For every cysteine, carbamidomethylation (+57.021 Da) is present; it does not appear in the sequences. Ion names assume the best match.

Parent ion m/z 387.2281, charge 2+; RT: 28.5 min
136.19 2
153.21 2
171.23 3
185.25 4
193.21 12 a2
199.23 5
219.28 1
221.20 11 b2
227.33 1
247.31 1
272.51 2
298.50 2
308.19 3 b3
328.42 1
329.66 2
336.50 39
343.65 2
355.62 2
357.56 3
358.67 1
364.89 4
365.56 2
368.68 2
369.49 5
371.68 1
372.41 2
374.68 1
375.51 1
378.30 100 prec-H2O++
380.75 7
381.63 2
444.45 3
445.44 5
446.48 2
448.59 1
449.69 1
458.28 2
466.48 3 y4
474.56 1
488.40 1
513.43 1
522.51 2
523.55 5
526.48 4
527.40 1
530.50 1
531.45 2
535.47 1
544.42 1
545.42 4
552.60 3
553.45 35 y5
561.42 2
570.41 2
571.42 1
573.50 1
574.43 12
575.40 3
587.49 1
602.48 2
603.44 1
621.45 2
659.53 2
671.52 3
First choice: GYSSLLK[+6.0201]
Reliability: 90%
Theoretical neutral mass: 772.4426 Da | Error: -1.3 ppm | Share of listed intensity explained: 49% | Bonds covered: 2 of 6 | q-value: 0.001 | From protein: Probable ATP-dependent RNA helicase DDX5 (DDX5, P17844) | Residues: 517-523 | Residues the ladder does not order: G1-Y2, S4-K7

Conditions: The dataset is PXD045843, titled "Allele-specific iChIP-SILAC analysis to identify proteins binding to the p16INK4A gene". Source species: Homo sapiens. Recorded for this sample: strain: HCT116; material: cells; treatment: anti-FLAG immunoprecipitation (iChIP of p16INK4A locus). Protease used: trypsin. MS/MS on LTQ Orbitrap Velos, fragmentation by CID. MS2 resolution: low (0.5 m/z tolerance).